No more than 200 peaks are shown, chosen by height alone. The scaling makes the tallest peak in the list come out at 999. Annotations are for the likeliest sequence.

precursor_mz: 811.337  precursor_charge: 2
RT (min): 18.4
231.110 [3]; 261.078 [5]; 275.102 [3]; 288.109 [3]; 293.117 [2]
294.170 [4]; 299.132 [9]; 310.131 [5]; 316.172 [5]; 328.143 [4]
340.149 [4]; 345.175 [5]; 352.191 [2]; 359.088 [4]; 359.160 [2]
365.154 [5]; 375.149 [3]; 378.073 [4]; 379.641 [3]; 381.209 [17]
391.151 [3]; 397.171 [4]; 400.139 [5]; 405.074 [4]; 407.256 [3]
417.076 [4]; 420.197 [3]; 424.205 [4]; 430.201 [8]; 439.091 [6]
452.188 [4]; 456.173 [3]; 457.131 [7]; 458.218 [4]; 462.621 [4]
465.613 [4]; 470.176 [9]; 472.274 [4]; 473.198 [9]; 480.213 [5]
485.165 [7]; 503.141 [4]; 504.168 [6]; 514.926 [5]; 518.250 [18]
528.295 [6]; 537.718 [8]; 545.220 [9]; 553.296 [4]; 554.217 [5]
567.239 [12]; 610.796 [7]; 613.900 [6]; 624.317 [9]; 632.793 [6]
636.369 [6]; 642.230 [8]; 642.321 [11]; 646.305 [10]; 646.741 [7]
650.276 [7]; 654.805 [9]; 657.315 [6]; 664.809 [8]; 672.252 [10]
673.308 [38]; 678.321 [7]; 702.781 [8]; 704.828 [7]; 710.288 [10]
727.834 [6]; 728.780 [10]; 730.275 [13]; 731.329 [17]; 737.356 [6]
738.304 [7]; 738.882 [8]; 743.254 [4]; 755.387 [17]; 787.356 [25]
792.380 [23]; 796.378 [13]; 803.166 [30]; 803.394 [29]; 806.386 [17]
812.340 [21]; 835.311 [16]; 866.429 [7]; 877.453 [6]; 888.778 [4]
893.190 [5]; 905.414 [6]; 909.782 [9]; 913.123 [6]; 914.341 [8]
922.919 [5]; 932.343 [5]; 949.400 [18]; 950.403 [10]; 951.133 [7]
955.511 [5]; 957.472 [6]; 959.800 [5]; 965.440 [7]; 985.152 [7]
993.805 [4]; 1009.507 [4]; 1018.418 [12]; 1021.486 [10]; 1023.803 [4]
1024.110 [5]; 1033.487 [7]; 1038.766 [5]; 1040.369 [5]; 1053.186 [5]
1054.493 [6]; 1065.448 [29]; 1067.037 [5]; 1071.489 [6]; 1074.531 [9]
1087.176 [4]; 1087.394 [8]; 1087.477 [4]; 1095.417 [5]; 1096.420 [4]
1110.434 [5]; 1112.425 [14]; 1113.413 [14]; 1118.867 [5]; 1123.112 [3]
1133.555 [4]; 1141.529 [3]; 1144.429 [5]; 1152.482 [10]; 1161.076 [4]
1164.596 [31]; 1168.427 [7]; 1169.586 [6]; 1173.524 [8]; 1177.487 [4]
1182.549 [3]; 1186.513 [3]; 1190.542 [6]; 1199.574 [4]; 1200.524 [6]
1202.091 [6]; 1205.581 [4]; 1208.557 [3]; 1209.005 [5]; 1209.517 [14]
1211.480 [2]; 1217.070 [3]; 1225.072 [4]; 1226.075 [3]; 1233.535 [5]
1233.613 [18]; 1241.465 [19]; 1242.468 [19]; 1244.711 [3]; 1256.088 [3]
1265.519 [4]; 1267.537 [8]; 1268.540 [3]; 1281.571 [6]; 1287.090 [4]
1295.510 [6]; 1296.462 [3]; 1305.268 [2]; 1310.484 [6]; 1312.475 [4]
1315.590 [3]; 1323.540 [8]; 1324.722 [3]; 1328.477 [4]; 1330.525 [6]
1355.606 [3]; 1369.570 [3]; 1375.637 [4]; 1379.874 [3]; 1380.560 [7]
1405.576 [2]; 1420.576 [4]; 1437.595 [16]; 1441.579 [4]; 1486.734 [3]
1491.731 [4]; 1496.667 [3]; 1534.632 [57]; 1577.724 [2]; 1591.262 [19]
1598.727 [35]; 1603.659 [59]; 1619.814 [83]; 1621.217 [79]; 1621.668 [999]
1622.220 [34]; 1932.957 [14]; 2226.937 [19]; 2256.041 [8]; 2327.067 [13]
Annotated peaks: y2+ +KF at 294.170; y3+ +S at 381.209; y5+ +YE at 673.308; y6+ +N at 787.356; y8+ +DY at 1065.448; y9+ +S at 1152.482; y10+ +G at 1209.517; y12+ +GG at 1323.540; y13+ +G at 1380.560; y14+ +G at 1437.595; y15+ +P at 1534.632; b4+ at 299.132; b9+ at 672.252; b10+ +Y at 835.311; b12+ +NY at 1112.425; b13+ +E at 1241.465; b14+ +S at 1328.477; b15++ +K at 728.780; y14-NH3+ at 1420.576; y14-H2O++ at 710.288; b7-H2O+ at 452.188; b11-NH3+ at 932.343; b12-NH3+ at 1095.417; b14-H2O+ at 1310.484; precursor+ at 1621.668; b12-NH3+ iso1 at 1096.420; b12+ iso1 at 1113.413; b13+ iso1 at 1242.468
Plausible peptides:
1) SPGGGGGSDYNYESKF | very high
Modified residues: none
Chemical formula: C70H96N18O27
Calculated monoisotopic mass: 1620.6692 Da
Matched intensity: 49%
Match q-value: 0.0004
Source protein: Interleukin enhancer-binding factor 3 (ILF3, Q12906)
Location: 792-807
Precursor neutral mass: 1620.659 Da

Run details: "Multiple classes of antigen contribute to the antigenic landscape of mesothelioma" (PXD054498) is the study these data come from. Biological source: Homo sapiens. Experimental condition: material: pleural effusion cells; clinical group: epithelioid malignant pleural mesothelioma; extract: HLA class I peptides (W6/32 immunoprecipitation). Keep in mind that nobody digested this sample with a protease before measuring it. Instrument for these spectra: Bruker Daltonics timsTOF series.